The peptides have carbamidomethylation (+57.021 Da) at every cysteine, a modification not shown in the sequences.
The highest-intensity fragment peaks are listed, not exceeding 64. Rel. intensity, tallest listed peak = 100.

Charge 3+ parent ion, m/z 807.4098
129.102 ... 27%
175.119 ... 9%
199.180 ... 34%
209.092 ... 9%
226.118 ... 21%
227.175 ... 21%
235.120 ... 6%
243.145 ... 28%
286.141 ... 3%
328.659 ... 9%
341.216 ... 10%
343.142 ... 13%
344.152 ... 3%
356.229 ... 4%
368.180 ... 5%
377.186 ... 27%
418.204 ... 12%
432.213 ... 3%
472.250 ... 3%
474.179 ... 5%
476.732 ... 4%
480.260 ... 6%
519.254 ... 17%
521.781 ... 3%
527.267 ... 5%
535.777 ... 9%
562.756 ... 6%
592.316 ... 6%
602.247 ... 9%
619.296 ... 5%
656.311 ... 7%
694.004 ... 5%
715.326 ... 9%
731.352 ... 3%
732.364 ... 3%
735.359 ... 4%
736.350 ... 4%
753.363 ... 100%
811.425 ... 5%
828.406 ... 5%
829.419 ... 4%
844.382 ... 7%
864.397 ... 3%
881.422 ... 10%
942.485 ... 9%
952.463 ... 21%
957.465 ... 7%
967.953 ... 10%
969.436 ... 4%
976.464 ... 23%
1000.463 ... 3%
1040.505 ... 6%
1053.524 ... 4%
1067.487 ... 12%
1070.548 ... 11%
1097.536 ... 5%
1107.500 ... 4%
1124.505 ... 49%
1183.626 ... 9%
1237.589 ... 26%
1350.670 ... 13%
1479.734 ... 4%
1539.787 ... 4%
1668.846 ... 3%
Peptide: ILNKPMNMQLLGDAQPHTGGER - 0.99
Elemental formula: C102H170N32O32S2 | Theoretical neutral mass: 2419.2100 Da | Precursor error: -1.0 ppm | Matched intensity: 84% | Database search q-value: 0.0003 | Protein match: ATP-dependent RNA helicase DeaD (deaD, Q8XA87) | Residues: 550-571 | Taxon: Escherichia coli | Order not shown by the fragments: P5-M8, G19-E21
Fragment ions:
129.102 ... 27% ?
175.119 ... 9% y1
199.180 ... 34% a2
209.092 ... 9% ?
226.118 ... 21% int(QP)
227.175 ... 21% b2
235.120 ... 6% int(PH)
243.145 ... 28% int(NK)
286.141 ... 3% int(LGD)
328.659 ... 9% y6++
341.216 ... 10% b3
343.142 ... 13% int(PMN)
344.152 ... 3% y3-NH3
356.229 ... 4% int(LNK)
368.180 ... 5% y7-H2O++
377.186 ... 27% y7++
418.204 ... 12% y4
432.213 ... 3% y8-H2O++
472.250 ... 3% ?
474.179 ... 5% ?
476.732 ... 4% y9++
480.260 ... 6% ?
519.254 ... 17% y5
521.781 ... 3% ?
527.267 ... 5% b9-NH3++
535.777 ... 9% b9++
562.756 ... 6% y11++
592.316 ... 6% b10++
602.247 ... 9% ?
619.296 ... 5% y12++
656.311 ... 7% y6
694.004 ... 5% y19+++
715.326 ... 9% int(PMNMQL)
731.352 ... 3% y14-NH3++
732.364 ... 3% ?
735.359 ... 4% y7-H2O
736.350 ... 4% ?
753.363 ... 100% y7
811.425 ... 5% ?
828.406 ... 5% ?
829.419 ... 4% ?
844.382 ... 7% ?
864.397 ... 3% y8-NH3
881.422 ... 10% y8
942.485 ... 9% b8
952.463 ... 21% y9
957.465 ... 7% ?
967.953 ... 10% y18-NH3++
969.436 ... 4% ?
976.464 ... 23% y18++
1000.463 ... 3% ?
1040.505 ... 6% y19++
1053.524 ... 4% b9-NH3
1067.487 ... 12% y10
1070.548 ... 11% b9
1097.536 ... 5% y20++
1107.500 ... 4% ?
1124.505 ... 49% y11
1183.626 ... 9% b10
1237.589 ... 26% y12
1350.670 ... 13% y13
1479.734 ... 4% ?
1539.787 ... 4% b14
1668.846 ... 3% ?

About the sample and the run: Species listed for the study: Escherichia coli and Saccharomyces cerevisiae. Sample conditions: material: recombinant Trx-Pol32 RBM (aa 248-264) fusion protein expressed in E. coli; treatment: in vitro kinase reaction with TAP-tagged Cdc7. Peptides were produced with trypsin as the protease. Run on Orbitrap Exploris 480, fragmented with HCD.